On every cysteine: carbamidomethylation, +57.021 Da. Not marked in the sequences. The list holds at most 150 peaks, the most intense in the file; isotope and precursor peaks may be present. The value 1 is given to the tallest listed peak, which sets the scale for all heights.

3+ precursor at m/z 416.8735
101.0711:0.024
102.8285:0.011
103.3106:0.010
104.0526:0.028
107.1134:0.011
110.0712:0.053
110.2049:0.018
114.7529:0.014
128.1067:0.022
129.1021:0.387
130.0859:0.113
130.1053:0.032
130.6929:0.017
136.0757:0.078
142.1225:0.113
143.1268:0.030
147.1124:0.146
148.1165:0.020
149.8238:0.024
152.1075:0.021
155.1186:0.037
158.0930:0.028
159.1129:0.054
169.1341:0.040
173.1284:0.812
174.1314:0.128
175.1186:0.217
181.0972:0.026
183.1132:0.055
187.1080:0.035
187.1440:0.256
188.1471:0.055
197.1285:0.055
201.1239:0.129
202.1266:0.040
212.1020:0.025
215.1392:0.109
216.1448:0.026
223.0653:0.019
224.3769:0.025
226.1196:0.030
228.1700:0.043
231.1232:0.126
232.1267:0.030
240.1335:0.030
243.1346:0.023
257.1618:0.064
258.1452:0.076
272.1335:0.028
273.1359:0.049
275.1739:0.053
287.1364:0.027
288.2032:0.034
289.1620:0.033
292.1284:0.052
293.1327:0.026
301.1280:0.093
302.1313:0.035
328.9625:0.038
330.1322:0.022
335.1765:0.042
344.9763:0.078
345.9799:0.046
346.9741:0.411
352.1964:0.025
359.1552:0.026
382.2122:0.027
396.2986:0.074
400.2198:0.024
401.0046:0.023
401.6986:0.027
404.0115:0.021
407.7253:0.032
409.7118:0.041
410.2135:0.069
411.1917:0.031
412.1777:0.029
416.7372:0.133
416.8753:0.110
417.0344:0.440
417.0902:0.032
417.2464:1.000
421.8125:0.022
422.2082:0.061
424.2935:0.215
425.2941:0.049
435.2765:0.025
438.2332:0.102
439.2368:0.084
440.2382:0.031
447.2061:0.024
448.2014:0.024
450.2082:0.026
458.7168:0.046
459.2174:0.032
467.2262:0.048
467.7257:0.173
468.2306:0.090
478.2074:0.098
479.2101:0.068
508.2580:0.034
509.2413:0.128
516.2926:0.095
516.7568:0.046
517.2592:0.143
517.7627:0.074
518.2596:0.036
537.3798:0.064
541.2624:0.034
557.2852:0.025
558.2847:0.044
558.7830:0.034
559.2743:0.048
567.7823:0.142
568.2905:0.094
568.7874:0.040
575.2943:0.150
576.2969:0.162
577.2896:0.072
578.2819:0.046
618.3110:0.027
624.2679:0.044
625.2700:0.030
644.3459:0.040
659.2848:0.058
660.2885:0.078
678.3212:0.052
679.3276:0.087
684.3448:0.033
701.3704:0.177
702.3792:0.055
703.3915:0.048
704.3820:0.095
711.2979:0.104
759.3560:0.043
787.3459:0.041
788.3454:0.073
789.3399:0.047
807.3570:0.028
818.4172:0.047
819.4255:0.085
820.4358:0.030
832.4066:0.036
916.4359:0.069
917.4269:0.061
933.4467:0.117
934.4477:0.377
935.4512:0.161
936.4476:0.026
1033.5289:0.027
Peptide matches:
1) NTVDDISESLR (very strong)
PTMs: none
Assigned peaks:
m/z 175.12: y1
m/z 288.20: y2
m/z 704.38: y6
m/z 819.43: y7
m/z 410.21: y7(2+)
m/z 934.45: y8
m/z 467.73: y8(2+)
m/z 1033.53: y9
m/z 517.26: y9(2+)
m/z 567.78: y10(2+)
m/z 158.09: y1-17
m/z 401.70: y7-17(2+)
m/z 916.44: y8-18
m/z 917.43: y8-17
m/z 458.72: y8-18(2+)
m/z 508.26: y9-18(2+)
m/z 559.27: y10-17(2+)
m/z 412.18: b4-18
m/z 411.19: precursor-17(3+)
m/z 416.88: precursor(3+)
m/z 459.22: y8-18(2+) isotope
m/z 468.23: y8(2+) isotope
m/z 517.76: y9(2+) isotope
m/z 518.26: y9(2+) 2nd isotope
m/z 820.44: y7 isotope
m/z 935.45: y8 isotope
m/z 936.45: y8 2nd isotope

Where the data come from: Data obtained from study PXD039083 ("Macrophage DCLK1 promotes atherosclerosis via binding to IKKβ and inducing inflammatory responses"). The specimen is from Homo sapiens. Recorded for this sample: strain: HEK293T; material: cell lysate immunoprecipitate; genotype: Flag-DCLK1 overexpression; extract: co-immunoprecipitation. The enzyme used for digestion was trypsin. The mass spectrometer used was Q Exactive Plus, with HCD as the fragmentation method.